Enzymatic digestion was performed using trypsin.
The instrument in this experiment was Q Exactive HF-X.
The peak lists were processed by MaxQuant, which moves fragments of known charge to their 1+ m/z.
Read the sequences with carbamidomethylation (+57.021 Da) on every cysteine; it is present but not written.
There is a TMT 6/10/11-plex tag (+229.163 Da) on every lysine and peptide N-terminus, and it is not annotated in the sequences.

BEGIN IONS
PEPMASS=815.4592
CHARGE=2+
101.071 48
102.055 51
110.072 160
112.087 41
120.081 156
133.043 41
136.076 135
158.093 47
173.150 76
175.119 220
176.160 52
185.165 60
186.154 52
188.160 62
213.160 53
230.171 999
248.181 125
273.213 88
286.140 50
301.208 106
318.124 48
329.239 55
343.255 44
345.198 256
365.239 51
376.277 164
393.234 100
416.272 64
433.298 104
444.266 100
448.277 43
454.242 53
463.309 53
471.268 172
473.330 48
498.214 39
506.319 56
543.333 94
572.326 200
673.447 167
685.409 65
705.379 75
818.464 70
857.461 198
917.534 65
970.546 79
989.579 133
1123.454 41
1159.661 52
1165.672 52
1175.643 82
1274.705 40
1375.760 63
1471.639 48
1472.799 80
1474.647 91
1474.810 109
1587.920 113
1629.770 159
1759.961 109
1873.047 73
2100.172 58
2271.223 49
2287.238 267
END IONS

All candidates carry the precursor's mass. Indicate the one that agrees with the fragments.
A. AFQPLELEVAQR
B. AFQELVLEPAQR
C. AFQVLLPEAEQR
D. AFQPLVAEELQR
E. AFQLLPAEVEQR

Answer: B (AFQELVLEPAQR). Number of matched b and y ions: 3 for A, 8 for B, 3 for C, 3 for D and 3 for E.

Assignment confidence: almost certain
Ions assigned:
* 101.071 = immonium Q
* 102.055 = immonium E
* 112.087 = immonium R-17
* 120.081 = immonium F
* 158.093 = y1-17
* 175.119 = y1
* 230.171 = intact tag
* 273.213 = a1
* 301.208 = b1
* 448.277 = b2
* 454.242 = y4-17
* 471.268 = y4
* 705.379 = b4
* 818.464 = b5
* 917.534 = b6
* 1159.661 = b8